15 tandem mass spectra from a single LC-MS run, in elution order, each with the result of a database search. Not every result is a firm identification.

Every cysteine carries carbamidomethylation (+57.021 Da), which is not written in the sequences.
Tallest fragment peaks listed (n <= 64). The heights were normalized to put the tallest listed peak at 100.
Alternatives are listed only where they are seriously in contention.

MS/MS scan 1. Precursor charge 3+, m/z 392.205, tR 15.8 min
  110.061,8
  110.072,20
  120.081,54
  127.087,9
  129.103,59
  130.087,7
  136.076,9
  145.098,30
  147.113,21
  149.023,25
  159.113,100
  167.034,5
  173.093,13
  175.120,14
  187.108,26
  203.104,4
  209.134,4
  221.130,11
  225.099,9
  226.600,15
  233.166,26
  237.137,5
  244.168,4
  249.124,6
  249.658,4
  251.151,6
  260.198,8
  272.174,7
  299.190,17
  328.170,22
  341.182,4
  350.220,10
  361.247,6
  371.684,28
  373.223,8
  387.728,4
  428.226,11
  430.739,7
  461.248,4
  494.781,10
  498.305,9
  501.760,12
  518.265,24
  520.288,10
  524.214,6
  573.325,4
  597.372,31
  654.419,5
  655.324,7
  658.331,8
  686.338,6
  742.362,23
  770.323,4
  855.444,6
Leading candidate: ATFISHGNTAR - secure
PTMs: none
Theoretical neutral mass: 1173.5891 Da
Backbone bonds with an ion: 7 of 10
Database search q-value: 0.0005
Observed mass: 1173.593 Da
Fragment annotation:
  110.072 immonium H
  120.081 immonium F
  145.098 a2
  173.093 b2
  175.120 y1
  328.170 y6^2
  371.684 y7^2
  428.226 y8^2
  461.248 y4
  501.760 y9^2
  518.265 y5
  655.324 y6
  742.362 y7
  855.444 y8

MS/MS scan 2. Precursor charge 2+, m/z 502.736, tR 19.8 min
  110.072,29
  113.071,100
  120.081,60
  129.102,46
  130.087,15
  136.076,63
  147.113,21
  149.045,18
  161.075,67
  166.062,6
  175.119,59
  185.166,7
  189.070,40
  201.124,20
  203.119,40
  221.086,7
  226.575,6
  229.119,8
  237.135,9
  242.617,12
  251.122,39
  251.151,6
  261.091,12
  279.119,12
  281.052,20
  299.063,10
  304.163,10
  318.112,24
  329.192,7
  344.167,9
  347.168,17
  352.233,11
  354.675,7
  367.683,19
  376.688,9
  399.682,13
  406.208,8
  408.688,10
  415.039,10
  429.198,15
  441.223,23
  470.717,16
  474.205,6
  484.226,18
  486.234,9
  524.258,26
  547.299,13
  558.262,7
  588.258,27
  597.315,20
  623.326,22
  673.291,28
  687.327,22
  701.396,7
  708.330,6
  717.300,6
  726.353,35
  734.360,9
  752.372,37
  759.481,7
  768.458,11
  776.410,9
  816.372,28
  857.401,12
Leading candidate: FMELHGDR - secure
PTMs: none
Theoretical neutral mass: 1003.4546 Da
Backbone bonds with an ion: 6 of 7
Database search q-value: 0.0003
Observed mass: 1003.457 Da
Fragment annotation:
  110.072 immonium H
  120.081 immonium F
  175.119 y1
  242.617 y4^2
  251.122 a2
  279.119 b2
  347.168 y3
  354.675 y6-H2O^2
  429.198 y7^2
  484.226 y4
  597.315 y5
  726.353 y6
  857.401 y7

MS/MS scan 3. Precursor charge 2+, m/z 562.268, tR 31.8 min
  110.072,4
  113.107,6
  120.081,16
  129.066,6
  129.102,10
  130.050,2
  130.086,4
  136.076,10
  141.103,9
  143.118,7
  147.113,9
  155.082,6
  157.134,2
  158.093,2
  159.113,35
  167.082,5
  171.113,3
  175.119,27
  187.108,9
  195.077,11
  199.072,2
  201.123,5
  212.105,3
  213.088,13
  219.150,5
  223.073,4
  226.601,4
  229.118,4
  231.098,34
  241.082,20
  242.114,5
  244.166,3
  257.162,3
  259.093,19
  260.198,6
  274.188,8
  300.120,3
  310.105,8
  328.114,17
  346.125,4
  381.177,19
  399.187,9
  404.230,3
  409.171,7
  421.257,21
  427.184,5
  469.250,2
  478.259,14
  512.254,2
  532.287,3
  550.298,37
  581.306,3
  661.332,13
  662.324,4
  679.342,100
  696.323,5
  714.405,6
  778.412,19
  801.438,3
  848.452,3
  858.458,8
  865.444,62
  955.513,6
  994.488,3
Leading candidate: EESVEEFVR - secure
PTMs: none
Theoretical neutral mass: 1122.5193 Da
Backbone bonds with an ion: 8 of 8
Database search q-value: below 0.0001
Observed mass: 1122.521 Da
Fragment annotation:
  120.081 immonium F
  158.093 y1-NH3
  159.113 int(SV-CO)
  175.119 y1
  187.108 int(SV)
  201.123 int(VE-CO)
  229.118 int(VE)
  231.098 a2
  241.082 b2-H2O
  257.162 y2-NH3
  259.093 b2
  274.188 y2
  328.114 b3-H2O
  346.125 b3
  404.230 y3-NH3
  421.257 y3
  427.184 b4-H2O
  532.287 y4-H2O
  550.298 y4
  661.332 y5-H2O
  679.342 y5
  778.412 y6
  865.444 y7
  994.488 y8

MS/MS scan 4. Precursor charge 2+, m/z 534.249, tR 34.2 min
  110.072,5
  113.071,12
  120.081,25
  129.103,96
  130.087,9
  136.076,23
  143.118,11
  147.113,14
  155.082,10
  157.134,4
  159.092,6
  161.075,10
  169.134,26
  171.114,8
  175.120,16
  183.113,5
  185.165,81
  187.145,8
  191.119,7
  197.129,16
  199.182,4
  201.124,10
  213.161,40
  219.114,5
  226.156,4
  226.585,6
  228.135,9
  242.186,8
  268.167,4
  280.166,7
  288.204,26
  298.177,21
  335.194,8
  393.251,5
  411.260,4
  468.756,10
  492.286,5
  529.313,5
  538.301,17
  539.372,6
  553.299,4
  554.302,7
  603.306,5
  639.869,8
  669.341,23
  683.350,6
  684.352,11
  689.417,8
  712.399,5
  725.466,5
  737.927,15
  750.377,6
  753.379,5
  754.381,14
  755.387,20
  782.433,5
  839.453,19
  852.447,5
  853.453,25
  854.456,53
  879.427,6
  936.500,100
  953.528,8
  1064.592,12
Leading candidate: GMEFDEAIR - probable
PTMs: none
Theoretical neutral mass: 1066.4753 Da
Backbone bonds with an ion: 5 of 8
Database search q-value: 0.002
Observed mass: 1066.483 Da
Fragment annotation:
  120.081 immonium F
  161.075 a2
  175.120 y1
  288.204 y2
  603.306 y5
  750.377 y6
  879.427 y7
Further peaks fit a co-eluting peptide: LVVAEFATSK (2+, m/z 532.81): y1 147.113, b2 213.161, y3 335.194, y5 553.299, y7 753.379, y8 852.447

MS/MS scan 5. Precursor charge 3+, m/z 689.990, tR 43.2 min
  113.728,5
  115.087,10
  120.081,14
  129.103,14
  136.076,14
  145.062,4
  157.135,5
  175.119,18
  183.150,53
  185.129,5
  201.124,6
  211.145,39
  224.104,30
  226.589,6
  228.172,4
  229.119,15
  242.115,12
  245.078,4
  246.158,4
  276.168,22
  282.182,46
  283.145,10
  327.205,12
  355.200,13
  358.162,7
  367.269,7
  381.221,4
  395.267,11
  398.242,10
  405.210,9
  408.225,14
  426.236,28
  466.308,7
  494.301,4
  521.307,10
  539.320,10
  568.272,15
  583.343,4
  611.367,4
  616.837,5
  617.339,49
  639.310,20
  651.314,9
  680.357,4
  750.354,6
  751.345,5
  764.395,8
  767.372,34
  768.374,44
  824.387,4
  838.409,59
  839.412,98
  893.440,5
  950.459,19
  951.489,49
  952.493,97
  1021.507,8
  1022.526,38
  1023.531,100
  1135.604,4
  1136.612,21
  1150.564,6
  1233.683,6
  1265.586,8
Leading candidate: YFQAVVSEEDGMESIAHR - uncertain
Observed mass: 2066.948 Da
Fragment annotation:
  120.081 immonium F
  136.076 immonium Y
  175.119 y1
  283.145 a2
Further peaks fit a co-eluting peptide: GSPLALAQAYETR (2+, m/z 688.87): b2 145.062, b3 242.115, y2 276.168, b4 355.200, y3 405.210, b5 426.236, b6 539.320, y4 568.272, y5 639.310, y6 767.372, y7 838.409, y8 951.489, y9 1022.526, y10 1135.604

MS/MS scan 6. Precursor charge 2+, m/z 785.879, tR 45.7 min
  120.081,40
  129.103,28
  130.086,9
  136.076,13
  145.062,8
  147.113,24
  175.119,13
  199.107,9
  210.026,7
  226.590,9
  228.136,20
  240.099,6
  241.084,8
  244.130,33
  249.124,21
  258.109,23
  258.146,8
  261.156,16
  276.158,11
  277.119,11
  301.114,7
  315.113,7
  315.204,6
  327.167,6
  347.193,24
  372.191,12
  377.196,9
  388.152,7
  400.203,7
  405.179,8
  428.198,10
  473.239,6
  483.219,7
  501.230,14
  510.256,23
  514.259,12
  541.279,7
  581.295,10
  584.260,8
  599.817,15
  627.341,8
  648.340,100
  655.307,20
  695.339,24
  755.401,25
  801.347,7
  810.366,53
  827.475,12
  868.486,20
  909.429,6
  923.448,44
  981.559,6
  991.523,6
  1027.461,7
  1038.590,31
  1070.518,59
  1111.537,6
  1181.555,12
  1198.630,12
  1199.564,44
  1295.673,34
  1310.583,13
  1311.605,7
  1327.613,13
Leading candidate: SGVQEFIDNAYAEK - secure
PTMs: none
Theoretical neutral mass: 1569.7311 Da
Backbone bonds with an ion: 12 of 13
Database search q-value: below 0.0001
Observed mass: 1569.743 Da
Fragment annotation:
  120.081 immonium F
  129.103 y1-H2O
  130.086 y1-NH3
  136.076 immonium Y
  145.062 b2
  147.113 y1
  228.136 int(VQ)
  240.099 int(QE-H2O)
  244.130 b3
  249.124 int(EF-CO)
  258.109 int(QE)
  258.146 y2-H2O
  276.158 y2
  277.119 int(EF)
  301.114 int(DNA)
  347.193 y3
  372.191 b4
  405.179 int(QEF)
  473.239 a5
  483.219 b5-H2O
  501.230 b5
  510.256 y4
  581.295 y5
  655.307 y11-H2O^2
  695.339 y6
  810.366 y7
  923.448 y8
  1070.518 y9
  1181.555 y10-H2O
  1199.564 y10
  1310.583 y11-NH3
  1327.613 y11

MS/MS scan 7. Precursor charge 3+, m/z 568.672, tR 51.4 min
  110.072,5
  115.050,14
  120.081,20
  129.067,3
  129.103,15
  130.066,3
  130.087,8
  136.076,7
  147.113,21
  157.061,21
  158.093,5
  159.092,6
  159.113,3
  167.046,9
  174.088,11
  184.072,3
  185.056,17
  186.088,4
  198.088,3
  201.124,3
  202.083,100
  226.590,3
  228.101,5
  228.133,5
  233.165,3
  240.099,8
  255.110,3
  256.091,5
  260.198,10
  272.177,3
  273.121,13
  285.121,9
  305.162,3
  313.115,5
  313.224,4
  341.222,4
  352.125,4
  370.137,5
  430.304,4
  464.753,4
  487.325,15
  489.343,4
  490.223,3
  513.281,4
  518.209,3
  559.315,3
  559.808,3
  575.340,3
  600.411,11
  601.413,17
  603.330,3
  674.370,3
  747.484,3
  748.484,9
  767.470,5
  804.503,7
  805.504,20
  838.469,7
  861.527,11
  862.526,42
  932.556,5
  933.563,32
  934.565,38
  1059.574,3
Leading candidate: LSIKPDIVSYNTLIK - probable
PTMs: none
Theoretical neutral mass: 1702.9869 Da
Backbone bonds with an ion: 5 of 14
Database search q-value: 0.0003
Observed mass: 1702.994 Da
Fragment annotation:
  129.103 y1-H2O
  130.087 y1-NH3
  136.076 immonium Y
  147.113 y1
  201.124 b2
  260.198 y2
  767.470 b7
  838.469 y7
Further peaks fit a co-eluting peptide: SNAGGFLGGLIK (2+, m/z 567.32): b2 202.083, b3 273.121, y4 430.304, y5 487.325, y6 600.411, y7 747.484, y8 804.503, y9 861.527, y10 932.556

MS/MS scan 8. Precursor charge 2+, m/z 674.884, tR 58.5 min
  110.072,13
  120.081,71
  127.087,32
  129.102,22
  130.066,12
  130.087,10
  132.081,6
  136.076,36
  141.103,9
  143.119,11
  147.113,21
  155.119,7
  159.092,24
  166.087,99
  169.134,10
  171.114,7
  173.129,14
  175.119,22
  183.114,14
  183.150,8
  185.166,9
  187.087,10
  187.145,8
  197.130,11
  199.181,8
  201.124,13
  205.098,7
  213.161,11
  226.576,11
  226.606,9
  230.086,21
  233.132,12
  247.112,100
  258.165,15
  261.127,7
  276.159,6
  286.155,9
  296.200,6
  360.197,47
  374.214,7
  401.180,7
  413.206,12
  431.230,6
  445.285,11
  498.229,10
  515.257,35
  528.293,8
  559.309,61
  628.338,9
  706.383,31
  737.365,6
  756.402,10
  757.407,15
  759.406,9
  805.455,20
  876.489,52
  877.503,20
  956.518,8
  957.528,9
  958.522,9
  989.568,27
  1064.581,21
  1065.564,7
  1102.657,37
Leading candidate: VM[Oxidation]LIAVFPSVEK - secure
PTMs: oxidation on M2
Theoretical neutral mass: 1347.7472 Da
Backbone bonds with an ion: 8 of 11
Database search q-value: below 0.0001
Observed mass: 1347.753 Da
Fragment annotation:
  120.081 immonium F
  129.102 y1-H2O
  130.087 y1-NH3
  143.119 int(AV-CO)
  147.113 y1
  171.114 int(AV)
  183.114 b2-CH4SO
  233.132 int(M[Oxidation]L-CO)
  247.112 b2
  261.127 int(M[Oxidation]L)
  276.159 y2
  296.200 b3-CH4SO
  360.197 b3
  374.214 int(M[Oxidation]LI)
  413.206 int(PSVE)
  431.230 int(VFPS)
  559.309 y5
  706.383 y6
  805.455 y7
  876.489 y8
  956.518 b9-H2O
  957.528 b9-H2O+i
  989.568 y9
  1102.657 y10

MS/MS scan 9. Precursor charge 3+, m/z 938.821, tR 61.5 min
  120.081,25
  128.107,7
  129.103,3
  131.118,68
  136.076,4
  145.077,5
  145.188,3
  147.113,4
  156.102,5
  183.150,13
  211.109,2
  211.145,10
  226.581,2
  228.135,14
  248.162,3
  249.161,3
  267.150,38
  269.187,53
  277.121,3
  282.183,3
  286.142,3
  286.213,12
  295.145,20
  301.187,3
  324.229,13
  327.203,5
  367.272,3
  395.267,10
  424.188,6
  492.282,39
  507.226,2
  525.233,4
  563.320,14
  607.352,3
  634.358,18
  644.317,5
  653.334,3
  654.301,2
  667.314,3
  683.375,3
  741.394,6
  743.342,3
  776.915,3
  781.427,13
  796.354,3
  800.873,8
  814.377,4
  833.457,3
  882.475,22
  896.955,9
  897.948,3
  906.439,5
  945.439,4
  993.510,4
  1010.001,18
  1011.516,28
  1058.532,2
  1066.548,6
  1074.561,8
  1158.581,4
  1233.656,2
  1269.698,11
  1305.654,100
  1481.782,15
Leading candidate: LNVADGIIPEPLGGAHADPSWTSQQIK - probable
PTMs: none
Theoretical neutral mass: 2813.4348 Da
Backbone bonds with an ion: 7 of 26
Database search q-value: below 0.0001
Observed mass: 2813.441 Da
Fragment annotation:
  129.103 y1-H2O
  147.113 y1
  211.109 b2-NH3
  228.135 b2
  327.203 b3
  683.375 b7
  896.955 y17^2
  1010.001 y19^2
  1066.548 y20^2
  1074.561 y9

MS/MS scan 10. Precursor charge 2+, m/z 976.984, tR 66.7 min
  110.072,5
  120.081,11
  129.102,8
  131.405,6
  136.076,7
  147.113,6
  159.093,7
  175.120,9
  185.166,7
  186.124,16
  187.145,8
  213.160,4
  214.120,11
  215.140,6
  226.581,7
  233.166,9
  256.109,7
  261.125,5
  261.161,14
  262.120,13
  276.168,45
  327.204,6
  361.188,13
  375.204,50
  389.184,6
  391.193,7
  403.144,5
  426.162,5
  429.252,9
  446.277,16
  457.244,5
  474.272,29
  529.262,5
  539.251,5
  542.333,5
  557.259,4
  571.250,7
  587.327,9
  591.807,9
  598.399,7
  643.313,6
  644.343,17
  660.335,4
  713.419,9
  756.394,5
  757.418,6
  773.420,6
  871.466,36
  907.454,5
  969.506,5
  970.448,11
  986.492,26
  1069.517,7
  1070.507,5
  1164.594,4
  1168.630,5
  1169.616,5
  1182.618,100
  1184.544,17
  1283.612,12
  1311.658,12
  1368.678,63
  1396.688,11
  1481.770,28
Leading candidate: EAEGGLLVDVSCGSGLFSR - probable
PTMs: only the fixed ones
Theoretical neutral mass: 1951.9309 Da
Backbone bonds with an ion: 6 of 18
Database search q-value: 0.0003
From protein: Uncharacterized methyltransferase At2g41040, chloroplastic (At2g41040, Q0WPT7)
Observed mass: 1951.953 Da
Fragment annotation:
  120.081 immonium F
  175.120 y1
  426.162 b5-H2O
  529.262 a6
  539.251 b6-H2O
  557.259 b6
  970.448 y9
  1069.517 y10
  1184.544 y11
  1283.612 y12
  1396.688 y13

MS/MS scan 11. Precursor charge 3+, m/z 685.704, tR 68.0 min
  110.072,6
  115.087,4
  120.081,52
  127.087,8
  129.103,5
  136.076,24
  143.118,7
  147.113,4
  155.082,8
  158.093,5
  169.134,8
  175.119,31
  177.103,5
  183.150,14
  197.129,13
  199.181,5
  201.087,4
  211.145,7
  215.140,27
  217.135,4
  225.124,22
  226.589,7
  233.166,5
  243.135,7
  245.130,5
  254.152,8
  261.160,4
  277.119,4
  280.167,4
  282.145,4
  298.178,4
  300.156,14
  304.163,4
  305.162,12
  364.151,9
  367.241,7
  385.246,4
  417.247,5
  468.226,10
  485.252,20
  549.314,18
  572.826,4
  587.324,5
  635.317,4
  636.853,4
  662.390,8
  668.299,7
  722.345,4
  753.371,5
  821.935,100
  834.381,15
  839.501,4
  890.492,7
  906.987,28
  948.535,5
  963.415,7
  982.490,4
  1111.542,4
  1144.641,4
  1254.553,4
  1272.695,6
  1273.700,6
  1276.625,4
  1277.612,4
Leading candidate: ELGLPIRPECPMIGFIGR - probable
PTMs: only the fixed ones
Theoretical neutral mass: 2054.0805 Da
Backbone bonds with an ion: 7 of 17
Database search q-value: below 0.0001
Observed mass: 2054.090 Da
Fragment annotation:
  120.081 immonium F
  158.093 y1-NH3
  175.119 y1
  183.150 int(LP-CO)
  211.145 int(LP)
  215.140 a2
  225.124 b2-H2O
  233.166 int(FI-CO)
  243.135 b2
  261.160 int(FI)
  282.145 b3-H2O
  300.156 b3
  549.314 y5
  753.371 int(PIRPEC)
  821.935 y14^2
  890.492 y8
  906.987 y16^2
  1276.625 y11

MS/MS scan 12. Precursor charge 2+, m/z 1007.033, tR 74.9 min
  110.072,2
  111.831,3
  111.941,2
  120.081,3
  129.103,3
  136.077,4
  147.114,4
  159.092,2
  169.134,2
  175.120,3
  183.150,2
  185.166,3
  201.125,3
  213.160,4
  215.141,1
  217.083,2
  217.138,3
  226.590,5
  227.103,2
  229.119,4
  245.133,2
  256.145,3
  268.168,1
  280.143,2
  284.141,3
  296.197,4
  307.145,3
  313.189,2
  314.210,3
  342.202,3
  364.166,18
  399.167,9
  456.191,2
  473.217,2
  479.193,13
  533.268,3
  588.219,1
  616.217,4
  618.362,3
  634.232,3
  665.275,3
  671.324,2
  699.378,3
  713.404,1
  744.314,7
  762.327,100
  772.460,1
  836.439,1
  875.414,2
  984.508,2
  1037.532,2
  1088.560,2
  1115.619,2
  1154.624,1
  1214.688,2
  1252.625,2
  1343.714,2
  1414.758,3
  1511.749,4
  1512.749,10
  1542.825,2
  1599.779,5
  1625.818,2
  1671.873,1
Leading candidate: DLIEQAEVEVDRLDQLK - probable
PTMs: none
Theoretical neutral mass: 2012.0426 Da
Backbone bonds with an ion: 10 of 16
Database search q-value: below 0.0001
Observed mass: 2012.051 Da
Fragment annotation:
  129.103 y1-H2O
  147.114 y1
  201.125 a2
  229.119 b2
  314.210 a3
  342.202 b3
  699.378 y12-NH3^2
  772.460 y6
  836.439 y14^2
  1115.619 y9
  1214.688 y10
  1343.714 y11
  1414.758 y12
  1542.825 y13
  1625.818 b14
  1671.873 y14

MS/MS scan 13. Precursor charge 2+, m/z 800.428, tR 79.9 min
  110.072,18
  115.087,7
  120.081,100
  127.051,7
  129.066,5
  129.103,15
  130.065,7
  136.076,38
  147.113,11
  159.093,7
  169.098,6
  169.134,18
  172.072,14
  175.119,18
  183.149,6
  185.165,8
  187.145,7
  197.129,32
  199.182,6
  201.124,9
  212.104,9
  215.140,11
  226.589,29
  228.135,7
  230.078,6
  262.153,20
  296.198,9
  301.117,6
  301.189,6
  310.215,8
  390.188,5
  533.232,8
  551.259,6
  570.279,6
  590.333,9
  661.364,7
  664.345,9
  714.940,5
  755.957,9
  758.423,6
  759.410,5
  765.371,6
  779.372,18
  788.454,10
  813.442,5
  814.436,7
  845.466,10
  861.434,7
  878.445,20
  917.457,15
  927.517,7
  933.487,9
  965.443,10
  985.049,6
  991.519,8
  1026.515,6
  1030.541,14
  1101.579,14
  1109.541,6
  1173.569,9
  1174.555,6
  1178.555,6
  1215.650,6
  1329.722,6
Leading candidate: GNVDLALSIFYTMR - probable
PTMs: none
Theoretical neutral mass: 1598.8127 Da
Backbone bonds with an ion: 6 of 13
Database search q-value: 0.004
Observed mass: 1598.841 Da
Fragment annotation:
  120.081 immonium F
  136.076 immonium Y
  172.072 b2
  175.119 y1
  390.188 y3-NH3
  570.279 b6
  917.457 y7
  1030.541 b10
  1101.579 y9

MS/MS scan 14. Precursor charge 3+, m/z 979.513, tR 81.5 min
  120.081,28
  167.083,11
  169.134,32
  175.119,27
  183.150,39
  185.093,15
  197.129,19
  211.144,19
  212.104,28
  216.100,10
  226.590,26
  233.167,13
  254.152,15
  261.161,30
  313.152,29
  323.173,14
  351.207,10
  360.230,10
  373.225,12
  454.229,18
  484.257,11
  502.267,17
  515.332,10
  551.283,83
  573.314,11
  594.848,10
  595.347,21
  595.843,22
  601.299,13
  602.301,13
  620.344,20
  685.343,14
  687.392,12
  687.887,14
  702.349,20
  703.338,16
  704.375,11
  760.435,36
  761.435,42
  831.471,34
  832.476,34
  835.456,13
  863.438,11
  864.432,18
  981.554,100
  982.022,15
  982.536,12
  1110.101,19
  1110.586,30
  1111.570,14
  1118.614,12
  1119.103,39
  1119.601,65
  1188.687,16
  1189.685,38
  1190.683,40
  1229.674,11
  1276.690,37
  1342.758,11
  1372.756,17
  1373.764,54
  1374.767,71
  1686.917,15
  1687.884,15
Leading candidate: EAPVGFTPPQLDPNTPSPIFAGSTGGLLR - probable
PTMs: none
Theoretical neutral mass: 2935.5080 Da
Backbone bonds with an ion: 9 of 28
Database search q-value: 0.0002
Observed mass: 2935.517 Da
Fragment annotation:
  120.081 immonium F
  175.119 y1
  454.229 b5
  515.332 y5
  594.848 y12^2
  601.299 b6
  702.349 b7
  760.435 y8
  831.471 y9
  832.476 y9+i
  1119.601 b11-H2O
  1188.687 y12
  1372.756 y14

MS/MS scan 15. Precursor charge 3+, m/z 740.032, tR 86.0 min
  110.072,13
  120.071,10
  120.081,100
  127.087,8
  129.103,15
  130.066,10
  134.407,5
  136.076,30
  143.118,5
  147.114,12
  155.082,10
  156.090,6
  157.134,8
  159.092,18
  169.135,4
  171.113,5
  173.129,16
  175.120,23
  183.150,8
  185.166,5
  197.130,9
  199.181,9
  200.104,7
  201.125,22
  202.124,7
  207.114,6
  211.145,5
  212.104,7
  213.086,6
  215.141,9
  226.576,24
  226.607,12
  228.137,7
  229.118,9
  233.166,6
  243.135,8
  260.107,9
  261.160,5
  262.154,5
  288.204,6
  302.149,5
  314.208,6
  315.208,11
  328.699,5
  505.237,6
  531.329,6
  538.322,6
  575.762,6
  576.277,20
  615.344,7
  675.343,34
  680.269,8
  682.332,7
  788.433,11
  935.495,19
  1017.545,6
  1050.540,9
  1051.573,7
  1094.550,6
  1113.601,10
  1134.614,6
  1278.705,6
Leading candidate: VCSFADLGSFAQFIVADQSR - probable
PTMs: only the fixed ones
Theoretical neutral mass: 2217.0525 Da
Backbone bonds with an ion: 9 of 19
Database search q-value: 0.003
Observed mass: 2217.074 Da
Fragment annotation:
  120.081 immonium F
  175.120 y1
  260.107 b2
  262.154 y2
  505.237 y4
  576.277 y5
  675.343 y6
  680.269 b6
  788.433 y7
  935.495 y8

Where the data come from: The sample was sourced from Arabidopsis thaliana. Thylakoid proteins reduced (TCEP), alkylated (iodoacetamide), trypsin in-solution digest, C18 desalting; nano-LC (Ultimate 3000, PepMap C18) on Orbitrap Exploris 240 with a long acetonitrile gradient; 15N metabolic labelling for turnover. Sample details: strain: Col-0; genotype: wild type; treatment: 15N metabolic labelling. Digest: trypsin. Spectra were acquired by HCD fragmentation; the instrument was Orbitrap Exploris 240.